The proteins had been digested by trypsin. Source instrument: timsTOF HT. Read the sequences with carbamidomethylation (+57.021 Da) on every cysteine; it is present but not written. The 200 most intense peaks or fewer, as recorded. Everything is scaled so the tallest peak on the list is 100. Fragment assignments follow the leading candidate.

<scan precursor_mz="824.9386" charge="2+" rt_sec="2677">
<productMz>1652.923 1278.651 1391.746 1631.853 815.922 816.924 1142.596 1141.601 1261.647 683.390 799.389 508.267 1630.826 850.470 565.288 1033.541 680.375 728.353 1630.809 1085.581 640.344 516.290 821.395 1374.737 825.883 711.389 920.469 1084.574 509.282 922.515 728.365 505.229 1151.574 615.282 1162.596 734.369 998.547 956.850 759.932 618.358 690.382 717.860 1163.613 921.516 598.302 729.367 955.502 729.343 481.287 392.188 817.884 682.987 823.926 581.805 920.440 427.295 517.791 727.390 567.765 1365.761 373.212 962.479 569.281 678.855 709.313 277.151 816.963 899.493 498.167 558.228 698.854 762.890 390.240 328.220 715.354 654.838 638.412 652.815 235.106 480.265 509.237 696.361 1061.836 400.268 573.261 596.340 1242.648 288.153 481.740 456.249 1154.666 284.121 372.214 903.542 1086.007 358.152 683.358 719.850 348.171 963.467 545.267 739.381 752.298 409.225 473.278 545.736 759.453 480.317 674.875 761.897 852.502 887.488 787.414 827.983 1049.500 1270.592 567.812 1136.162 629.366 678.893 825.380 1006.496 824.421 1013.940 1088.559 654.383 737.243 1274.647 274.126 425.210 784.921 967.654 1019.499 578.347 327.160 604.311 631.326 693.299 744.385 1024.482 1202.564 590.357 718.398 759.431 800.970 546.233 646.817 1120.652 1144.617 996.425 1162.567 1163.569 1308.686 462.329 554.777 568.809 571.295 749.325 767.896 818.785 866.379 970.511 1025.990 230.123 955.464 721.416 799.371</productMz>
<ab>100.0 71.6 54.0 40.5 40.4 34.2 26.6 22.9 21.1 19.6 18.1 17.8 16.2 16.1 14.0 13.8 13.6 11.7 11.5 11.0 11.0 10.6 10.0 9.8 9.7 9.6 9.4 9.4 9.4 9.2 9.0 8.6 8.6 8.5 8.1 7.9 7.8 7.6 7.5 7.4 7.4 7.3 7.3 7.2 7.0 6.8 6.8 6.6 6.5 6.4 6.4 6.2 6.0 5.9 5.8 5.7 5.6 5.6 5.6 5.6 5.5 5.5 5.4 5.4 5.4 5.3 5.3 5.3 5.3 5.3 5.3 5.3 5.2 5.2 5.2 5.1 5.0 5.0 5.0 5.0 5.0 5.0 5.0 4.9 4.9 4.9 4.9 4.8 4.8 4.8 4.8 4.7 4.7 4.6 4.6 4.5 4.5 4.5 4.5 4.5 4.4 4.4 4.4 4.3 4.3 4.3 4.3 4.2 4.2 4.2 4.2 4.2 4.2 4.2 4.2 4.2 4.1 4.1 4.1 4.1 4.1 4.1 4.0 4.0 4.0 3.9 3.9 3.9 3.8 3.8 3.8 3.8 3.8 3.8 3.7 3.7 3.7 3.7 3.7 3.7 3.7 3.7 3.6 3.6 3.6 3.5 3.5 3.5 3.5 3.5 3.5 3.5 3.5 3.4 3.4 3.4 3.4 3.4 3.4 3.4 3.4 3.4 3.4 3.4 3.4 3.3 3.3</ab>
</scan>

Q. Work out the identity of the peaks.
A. 680.375 = y6 | 921.516 = y9 | 1084.574 = y10 | 1141.601 = y11 | 1278.651 = y12 | 1391.746 = y13 | 508.267 = b4 | 565.288 = b5 | 728.353 = b6 | 799.389 = b7 | 631.326 = y12-NH3++ | 815.922 = p-H2O++ | 358.152 = int. HGY | 1085.581 = y10 isotope | 1142.596 = y11 isotope

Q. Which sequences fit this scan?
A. WALHGYAGLGTIAYR, near certain

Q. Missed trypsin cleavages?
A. Zero missed sites.

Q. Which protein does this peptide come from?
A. OmpA family protein (D1631_16055, A0A3M7TKZ9), residues 163 to 177 (not unique: other genes encoding it, 3).

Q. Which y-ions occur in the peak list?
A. y6, y9, y10, y11, y12 and y13.